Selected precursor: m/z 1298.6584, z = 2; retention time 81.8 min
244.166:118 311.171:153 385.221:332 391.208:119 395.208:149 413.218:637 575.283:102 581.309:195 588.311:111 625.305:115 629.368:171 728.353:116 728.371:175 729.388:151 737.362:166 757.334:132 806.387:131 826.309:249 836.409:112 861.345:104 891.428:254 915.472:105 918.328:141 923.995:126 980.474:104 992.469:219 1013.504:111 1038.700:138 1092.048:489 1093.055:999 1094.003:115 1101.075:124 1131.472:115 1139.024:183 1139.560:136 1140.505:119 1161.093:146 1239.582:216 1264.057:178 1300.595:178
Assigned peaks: no assignments
Top hit: none found
Precursor neutral mass: 2595.302 Da

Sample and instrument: Species sampled: Homo sapiens. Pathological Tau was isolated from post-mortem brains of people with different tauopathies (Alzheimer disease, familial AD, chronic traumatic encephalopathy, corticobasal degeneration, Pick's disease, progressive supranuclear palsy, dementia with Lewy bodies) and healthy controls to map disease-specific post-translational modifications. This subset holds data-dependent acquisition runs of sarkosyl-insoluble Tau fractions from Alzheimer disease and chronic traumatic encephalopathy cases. Sample conditions: material: cerebral cortex; clinical group: chronic traumatic encephalopathy; extract: sarkosyl-insoluble fraction. Peptides were produced with trypsin as the protease. Instrument = timsTOF Pro.